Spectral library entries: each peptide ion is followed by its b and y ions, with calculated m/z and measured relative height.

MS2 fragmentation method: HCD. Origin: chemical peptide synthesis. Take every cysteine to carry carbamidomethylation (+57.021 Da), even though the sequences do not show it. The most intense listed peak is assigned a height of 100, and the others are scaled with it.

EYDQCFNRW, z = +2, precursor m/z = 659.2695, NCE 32
(782.340,100) [y5]
(622.310,86) [y4]
(1025.426,76) [y7]
(475.241,49) [y3]
(910.399,47) [y6]
(361.198,23) [y2]
(205.097,10) [y1]
(293.113,8) [b2]
(1113.442,4) [b8]
(1188.489,4) [y8]

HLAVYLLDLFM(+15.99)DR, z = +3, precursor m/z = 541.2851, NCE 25
(697.403,100) [b6]
(812.361,88) [y6]
(584.250,64) [y4]
(925.514,52) [b8]
(584.319,50) [b5]
(437.181,22) [y3]
(421.256,16) [b4]
(349.171,11) [y5(2+)]
(405.747,11) [b7(2+)]
(349.205,10) [b6(2+)]
(810.487,10) [b7]
(463.226,9) [y7(2+)]
(292.628,8) [y4(2+)]
(290.146,6) [y2]
(1038.598,6) [b9]
(251.150,5) [b2]
(406.684,4) [y6(2+)]
(175.119,3) [y1]
(292.663,3) [b5(2+)]
(322.187,3) [b3]

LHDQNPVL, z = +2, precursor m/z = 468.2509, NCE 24
(608.279,100) [b5]
(353.169,87) [b6(2+)]
(402.704,15) [b7(2+)]
(804.400,11) [b7]
(304.643,10) [b5(2+)]
(132.102,8) [y1]
(328.223,5) [y3]
(705.331,3) [b6]
(251.150,1) [b2]
(494.236,1) [b4]

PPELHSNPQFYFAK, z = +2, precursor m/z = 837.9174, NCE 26
(789.391,100) [y13(2+)]
(574.280,76) [b10(2+)]
(655.812,64) [b11(2+)]
(1101.536,38) [y9]
(365.218,34) [y3]
(775.373,33) [b7]
(900.461,33) [y7]
(729.346,32) [b12(2+)]
(218.150,30) [y2]
(500.746,30) [b9(2+)]
(1147.553,30) [b10]
(1238.595,30) [y10]
(764.865,29) [b13(2+)]
(437.239,25) [b4]
(528.282,24) [y4]
(1310.616,23) [b11]
(147.113,21) [y1]
(324.155,18) [b3]
(1000.485,11) [b9]
(675.350,9) [y5]
(1351.679,8) [y11]
(1457.685,8) [b12]
(740.865,7) [y12(2+)]
(1528.722,7) [b13]

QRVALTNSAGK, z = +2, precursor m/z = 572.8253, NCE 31
(204.134,100) [y2]
(941.516,76) [b9]
(147.113,56) [y1]
(998.538,51) [b10]
(568.357,31) [b5]
(275.171,27) [y3]
(783.447,24) [b7]
(870.479,22) [b8]
(669.404,20) [b6]
(435.743,18) [b8(2+)]
(476.246,18) [y5]
(362.203,16) [y4]
(577.294,16) [y6]
(285.167,13) [b2]
(392.227,13) [b7(2+)]
(860.484,11) [y9]
(761.415,9) [y8]

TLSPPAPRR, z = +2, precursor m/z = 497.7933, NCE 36
(347.211,100) [y6(2+)]
(390.727,57) [y7(2+)]
(175.119,54) [y1]
(215.139,46) [b2]
(596.363,39) [y5]
(693.415,32) [y6]
(298.685,24) [y5(2+)]
(780.448,21) [y7]
(302.171,7) [b3]
(428.273,7) [y3]
(499.310,6) [y4]
(447.269,5) [y8(2+)]

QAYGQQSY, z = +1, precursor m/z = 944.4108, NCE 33
(420.188,100) [b4]
(363.166,82) [b3]
(200.103,69) [b2]
(182.081,42) [y1]
(397.172,38) [y3]
(745.315,38) [y6]
(269.113,37) [y2]
(548.246,37) [b5]
(763.337,14) [b7]
(676.305,12) [b6]
(582.252,8) [y5]
(525.230,5) [y4]